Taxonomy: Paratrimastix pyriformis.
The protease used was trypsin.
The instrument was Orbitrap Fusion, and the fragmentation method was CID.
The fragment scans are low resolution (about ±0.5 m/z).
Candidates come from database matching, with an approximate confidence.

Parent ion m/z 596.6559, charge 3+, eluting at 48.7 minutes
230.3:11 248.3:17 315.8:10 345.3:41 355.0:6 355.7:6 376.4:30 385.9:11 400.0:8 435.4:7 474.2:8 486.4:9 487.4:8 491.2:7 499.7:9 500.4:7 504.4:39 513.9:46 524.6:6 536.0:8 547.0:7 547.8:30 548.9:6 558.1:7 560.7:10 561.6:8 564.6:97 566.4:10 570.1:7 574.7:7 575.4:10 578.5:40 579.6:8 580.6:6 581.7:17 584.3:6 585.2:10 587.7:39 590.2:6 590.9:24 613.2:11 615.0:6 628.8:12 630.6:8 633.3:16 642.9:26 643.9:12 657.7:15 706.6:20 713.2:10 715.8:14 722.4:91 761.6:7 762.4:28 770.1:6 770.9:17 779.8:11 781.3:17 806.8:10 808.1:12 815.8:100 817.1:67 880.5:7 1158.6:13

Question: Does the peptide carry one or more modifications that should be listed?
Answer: Yes, this peptide has a TMT 6/10/11-plex tag on the N-terminus and a TMT 6/10/11-plex tag on K11.

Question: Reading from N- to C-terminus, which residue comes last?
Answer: Lysine [K].

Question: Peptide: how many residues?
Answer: It has 11 residues.

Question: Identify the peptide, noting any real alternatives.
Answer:
* [TMT6plex]-DERPAVEEEQK[TMT6plex]	99%

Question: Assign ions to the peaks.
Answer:
315.8 → b3²⁺
345.3 → b1
376.4 → y1
400.0 → b5²⁺
474.2 → b2
486.4 → y2-H2O
504.4 → y2
513.9 → b7²⁺
578.5 → b8²⁺
590.9 → precursor-H2O³⁺
633.3 → y3
642.9 → b9²⁺
722.4 → y10²⁺
762.4 → y4
880.5 → b6-NH3
1158.6 → y8

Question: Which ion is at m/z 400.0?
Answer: Peak m/z 400.0 -> b5²⁺: the first 5 residues (DERPA), charge 2+.

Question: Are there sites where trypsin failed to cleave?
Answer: Count: 0.